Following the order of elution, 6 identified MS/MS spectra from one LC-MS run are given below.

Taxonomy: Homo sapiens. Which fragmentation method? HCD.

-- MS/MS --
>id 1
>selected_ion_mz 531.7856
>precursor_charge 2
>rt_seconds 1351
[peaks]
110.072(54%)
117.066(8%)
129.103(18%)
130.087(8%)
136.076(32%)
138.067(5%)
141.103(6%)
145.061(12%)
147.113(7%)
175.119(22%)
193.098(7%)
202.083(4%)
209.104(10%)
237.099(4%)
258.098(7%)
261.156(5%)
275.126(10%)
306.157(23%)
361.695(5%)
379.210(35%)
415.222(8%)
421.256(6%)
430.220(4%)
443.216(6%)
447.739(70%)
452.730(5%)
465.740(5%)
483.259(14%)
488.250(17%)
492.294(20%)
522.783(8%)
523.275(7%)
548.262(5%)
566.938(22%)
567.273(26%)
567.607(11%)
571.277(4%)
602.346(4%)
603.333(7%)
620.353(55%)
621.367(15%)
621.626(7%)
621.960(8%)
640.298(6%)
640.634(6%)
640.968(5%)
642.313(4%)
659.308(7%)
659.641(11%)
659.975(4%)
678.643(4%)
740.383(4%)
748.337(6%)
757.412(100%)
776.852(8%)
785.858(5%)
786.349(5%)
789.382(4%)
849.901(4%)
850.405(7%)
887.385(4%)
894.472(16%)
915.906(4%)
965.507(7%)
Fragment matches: 175.119 = y1 +R | 421.256 = y3 +FV | 492.294 = y4 +A | 620.353 = y5 +Q | 757.412 = y6 +H | 379.210 = y6^2 | 894.472 = y7 +H | 447.739 = y7^2 | 965.507 = y8 +A | 483.259 = y8^2 | 306.157 = b3 +PAH | 443.216 = b4 +H | 571.277 = b5 +Q | 642.313 = b6 +A | 789.382 = b7 +F | 740.383 = y6-NH3 | 141.103 = a2 | 415.222 = a4 | 522.783 = prec-H2O^2 | 523.275 = prec-NH3^2 | 209.104 = internal-AH | 275.126 = internal-HH | 110.072 = imm(H)
First choice: PAHHQAFVR (confident)

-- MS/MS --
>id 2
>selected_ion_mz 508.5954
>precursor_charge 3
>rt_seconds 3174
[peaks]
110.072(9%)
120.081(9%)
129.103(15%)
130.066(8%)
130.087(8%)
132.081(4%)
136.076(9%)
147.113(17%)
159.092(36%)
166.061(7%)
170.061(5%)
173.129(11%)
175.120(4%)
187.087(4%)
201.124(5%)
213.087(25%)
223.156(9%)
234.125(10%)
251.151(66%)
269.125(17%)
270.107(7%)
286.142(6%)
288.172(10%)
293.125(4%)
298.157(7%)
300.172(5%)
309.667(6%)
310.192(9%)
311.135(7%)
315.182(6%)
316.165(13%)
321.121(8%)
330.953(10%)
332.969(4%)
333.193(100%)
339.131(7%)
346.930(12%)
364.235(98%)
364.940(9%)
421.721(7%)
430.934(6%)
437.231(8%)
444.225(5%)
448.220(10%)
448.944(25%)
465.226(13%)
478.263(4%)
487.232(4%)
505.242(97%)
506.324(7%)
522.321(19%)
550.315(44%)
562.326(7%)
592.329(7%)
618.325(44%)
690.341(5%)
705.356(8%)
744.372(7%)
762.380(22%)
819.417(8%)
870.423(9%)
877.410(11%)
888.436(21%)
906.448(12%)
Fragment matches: 147.113 = y1 +K | 333.193 = y2 +W | 448.220 = y3 +D | 505.242 = y4 +G | 618.325 = y5 +L | 309.667 = y5^2 | 705.356 = y6 +S | 877.410 = y8 +DG | 251.151 = b2 +LH | 364.235 = b3 +L | 550.315 = b4 +W | 819.417 = b7 +PDG | 906.448 = b8 +S | 129.103 = y1-H2O | 130.087 = y1-NH3 | 316.165 = y2-NH3 | 487.232 = y4-H2O | 315.182 = b5-H2O^2 | 888.436 = b8-H2O | 223.156 = a2 | 522.321 = a4 | 173.129 = internal-SL-CO | 201.124 = internal-SL | 213.087 = internal-PD | 270.107 = internal-PDG | 286.142 = internal-LGD | 300.172 = internal-LW | 437.231 = internal-HLW | 110.072 = imm(H) | 159.092 = imm(W)
First choice: LHLWPDGSLGDWK (confident)

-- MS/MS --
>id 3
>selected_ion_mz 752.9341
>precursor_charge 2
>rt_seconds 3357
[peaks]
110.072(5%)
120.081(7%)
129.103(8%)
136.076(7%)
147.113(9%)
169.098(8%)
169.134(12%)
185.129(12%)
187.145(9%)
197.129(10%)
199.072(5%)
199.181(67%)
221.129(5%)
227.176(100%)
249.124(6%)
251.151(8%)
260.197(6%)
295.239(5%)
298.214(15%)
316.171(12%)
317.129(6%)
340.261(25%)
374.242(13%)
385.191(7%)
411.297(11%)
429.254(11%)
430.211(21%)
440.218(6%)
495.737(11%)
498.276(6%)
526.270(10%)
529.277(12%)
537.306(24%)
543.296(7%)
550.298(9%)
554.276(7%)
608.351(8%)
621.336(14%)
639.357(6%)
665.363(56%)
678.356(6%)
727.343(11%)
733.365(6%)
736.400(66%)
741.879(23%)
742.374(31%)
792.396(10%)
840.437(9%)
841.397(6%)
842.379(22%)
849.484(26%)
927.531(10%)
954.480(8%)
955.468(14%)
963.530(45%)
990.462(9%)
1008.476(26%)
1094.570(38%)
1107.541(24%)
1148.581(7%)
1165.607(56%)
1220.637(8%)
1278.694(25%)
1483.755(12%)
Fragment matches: 147.113 = y1 +K | 260.197 = y2 +L | 374.242 = y3 +N | 537.306 = y4 +Y | 608.351 = y5 +A | 665.363 = y6 +G | 736.400 = y7 +A | 849.484 = y8 +L | 963.530 = y9 +N | 1094.570 = y10 +M | 1165.607 = y11 +A | 1278.694 = y12 +I | 227.176 = b2 +IL | 340.261 = b3 +I | 411.297 = b4 +A | 129.103 = y1-H2O | 1148.581 = y11-NH3 | 639.357 = b6-NH3 | 199.181 = a2 | 185.129 = internal-IA | 298.214 = internal-LIA | 316.171 = internal-IAM | 317.129 = internal-AMN | 429.254 = internal-LIAM | 430.211 = internal-IAMN | 136.076 = imm(Y)
First choice: ILIAMNLAGAYNLK (confident)

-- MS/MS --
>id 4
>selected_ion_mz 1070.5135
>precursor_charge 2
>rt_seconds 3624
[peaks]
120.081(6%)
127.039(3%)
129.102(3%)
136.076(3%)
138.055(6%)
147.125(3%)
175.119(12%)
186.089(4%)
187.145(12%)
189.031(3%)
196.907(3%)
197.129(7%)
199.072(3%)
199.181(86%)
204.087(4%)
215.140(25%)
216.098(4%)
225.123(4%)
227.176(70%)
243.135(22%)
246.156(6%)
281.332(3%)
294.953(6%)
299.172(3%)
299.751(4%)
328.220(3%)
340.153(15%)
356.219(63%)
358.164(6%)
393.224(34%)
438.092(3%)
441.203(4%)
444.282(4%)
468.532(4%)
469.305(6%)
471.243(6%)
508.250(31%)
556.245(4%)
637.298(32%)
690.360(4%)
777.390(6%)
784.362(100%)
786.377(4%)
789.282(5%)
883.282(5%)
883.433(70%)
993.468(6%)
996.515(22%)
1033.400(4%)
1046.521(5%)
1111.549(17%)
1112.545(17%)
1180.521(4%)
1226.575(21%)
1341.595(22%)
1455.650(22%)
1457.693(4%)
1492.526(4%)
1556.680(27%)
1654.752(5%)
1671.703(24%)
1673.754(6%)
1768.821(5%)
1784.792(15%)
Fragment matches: 175.119 = y1 +R | 246.156 = y2 +A | 393.224 = y3 +F | 508.250 = y4 +D | 637.298 = y5 +E | 784.362 = y6 +F | 883.433 = y7 +V | 996.515 = y8 +I | 1111.549 = y9 +D | 1226.575 = y10 +D | 1341.595 = y11 +D | 1455.650 = y12 +N | 1556.680 = y13 +T | 1671.703 = y14 +D | 1784.792 = y15 +L | 227.176 = b2 +LI | 356.219 = b3 +E | 469.305 = b4 +L | 199.181 = a2 | 328.220 = a3 | 215.140 = internal-IE-CO | 216.098 = internal-TN | 225.123 = internal-IE-H2O | 243.135 = internal-IE | 340.153 = internal-ELD-H2O | 358.164 = internal-ELD | 471.243 = internal-IELD | 120.081 = imm(F) | 1112.545 = y9+i
First choice: LIELDTNDDDIVFEDFAR (confident)

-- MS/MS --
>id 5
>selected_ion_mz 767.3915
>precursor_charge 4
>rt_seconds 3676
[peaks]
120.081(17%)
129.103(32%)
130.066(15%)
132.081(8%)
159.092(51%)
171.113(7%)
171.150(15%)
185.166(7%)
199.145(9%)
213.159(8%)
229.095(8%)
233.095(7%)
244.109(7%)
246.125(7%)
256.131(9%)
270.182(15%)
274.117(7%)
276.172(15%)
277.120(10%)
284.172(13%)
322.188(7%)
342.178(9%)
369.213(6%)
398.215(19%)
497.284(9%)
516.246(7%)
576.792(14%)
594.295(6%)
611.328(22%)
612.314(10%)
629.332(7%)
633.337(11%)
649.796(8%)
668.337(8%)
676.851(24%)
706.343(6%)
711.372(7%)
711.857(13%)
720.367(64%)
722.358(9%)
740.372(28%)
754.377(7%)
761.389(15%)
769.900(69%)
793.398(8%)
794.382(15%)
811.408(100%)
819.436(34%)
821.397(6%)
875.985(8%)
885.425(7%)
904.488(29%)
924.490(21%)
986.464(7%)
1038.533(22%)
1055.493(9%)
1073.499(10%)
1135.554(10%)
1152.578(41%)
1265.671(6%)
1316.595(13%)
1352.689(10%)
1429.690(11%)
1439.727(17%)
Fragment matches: 284.172 = y2 +HK | 398.215 = y3 +N | 497.284 = y4 +V | 611.328 = y5 +N | 740.372 = y6 +E | 811.408 = y7 +A | 924.490 = y8 +I | 1038.533 = y9 +N | 1152.578 = y10 +N | 576.792 = y10^2 | 1265.671 = y11 +I | 633.337 = y11^2 | 1352.689 = y12 +S | 676.851 = y12^2 | 1439.727 = y13 +S | 720.367 = y13^2 | 769.900 = y14^2 +V | 819.436 = y15^2 +V | 875.985 = y16^2 +L | 904.488 = y17^2 +G | 276.172 = b2 +FK | 754.377 = b6 | 885.425 = b7 +M | 986.464 = b8 +T | 1073.499 = b9 +S | 1316.595 = b11 +WG | 1429.690 = b12 +L | 129.103 = y1-H2O | 594.295 = y5-NH3 | 722.358 = y6-H2O | 793.398 = y7-H2O | 794.382 = y7-NH3 | 1135.554 = y10-NH3 | 668.337 = y12-NH3^2 | 711.857 = y13-NH3^2 | 761.389 = y14-NH3^2 | 1055.493 = b9-H2O | 649.796 = b11-H2O^2 | 706.343 = b12-H2O^2 | 171.113 = internal-GL | 171.150 = internal-VV-CO | 185.166 = internal-LV-CO | 199.145 = internal-VV | 213.159 = internal-LV | 229.095 = internal-NN | 233.095 = internal-TM | 244.109 = internal-WG | 246.125 = internal-SW-CO | 270.182 = internal-GLV | 274.117 = internal-SW | 277.120 = internal-FE | 342.178 = internal-INN | 120.081 = imm(F) | 159.092 = imm(W)
First choice: FKFETTMTSWGLVVSSINNIAENVNHK (confident)

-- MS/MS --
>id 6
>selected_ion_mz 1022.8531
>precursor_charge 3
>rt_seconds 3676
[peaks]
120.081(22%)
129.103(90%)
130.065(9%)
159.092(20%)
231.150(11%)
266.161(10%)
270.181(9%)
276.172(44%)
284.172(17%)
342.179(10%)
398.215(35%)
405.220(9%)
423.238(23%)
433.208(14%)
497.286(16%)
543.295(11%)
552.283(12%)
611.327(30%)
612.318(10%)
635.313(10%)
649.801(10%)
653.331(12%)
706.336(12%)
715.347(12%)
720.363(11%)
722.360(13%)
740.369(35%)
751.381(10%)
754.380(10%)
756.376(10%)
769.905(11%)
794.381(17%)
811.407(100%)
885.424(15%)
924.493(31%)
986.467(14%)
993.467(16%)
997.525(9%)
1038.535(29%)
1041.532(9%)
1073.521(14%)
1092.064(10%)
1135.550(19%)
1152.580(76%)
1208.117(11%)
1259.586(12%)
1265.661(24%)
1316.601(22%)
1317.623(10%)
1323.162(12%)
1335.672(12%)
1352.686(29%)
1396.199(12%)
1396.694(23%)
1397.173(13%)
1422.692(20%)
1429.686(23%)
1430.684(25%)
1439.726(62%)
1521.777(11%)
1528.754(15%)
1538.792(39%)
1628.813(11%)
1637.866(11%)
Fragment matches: 284.172 = y2 +HK | 398.215 = y3 +N | 497.286 = y4 +V | 611.327 = y5 +N | 740.369 = y6 +E | 811.407 = y7 +A | 924.493 = y8 +I | 1038.535 = y9 +N | 1152.580 = y10 +N | 1265.661 = y11 +I | 1352.686 = y12 +S | 1439.726 = y13 +S | 720.363 = y13^2 | 1538.792 = y14 +V | 769.905 = y14^2 | 1637.866 = y15 +V | 997.525 = y18^2 +WGL | 1396.199 = y25^2 | 276.172 = b2 +FK | 423.238 = b3 +F | 552.283 = b4 +E | 653.331 = b5 +T | 754.380 = b6 +T | 885.424 = b7 +M | 986.467 = b8 +T | 1259.586 = b10 +SW | 1316.601 = b11 +G | 1429.686 = b12 +L | 715.347 = b12^2 | 1528.754 = b13 +V | 129.103 = y1-H2O | 266.161 = y2-H2O | 722.360 = y6-H2O | 794.381 = y7-NH3 | 1135.550 = y10-NH3 | 1335.672 = y12-NH3 | 1422.692 = y13-NH3 | 1521.777 = y14-NH3 | 649.801 = b11-H2O^2 | 706.336 = b12-H2O^2 | 270.181 = internal-GLV | 342.179 = internal-INN | 120.081 = imm(F) | 159.092 = imm(W) | 1396.694 = y25^2+i | 1430.684 = b12+i
First choice: FKFETTMTSWGLVVSSINNIAENVNHK (confident)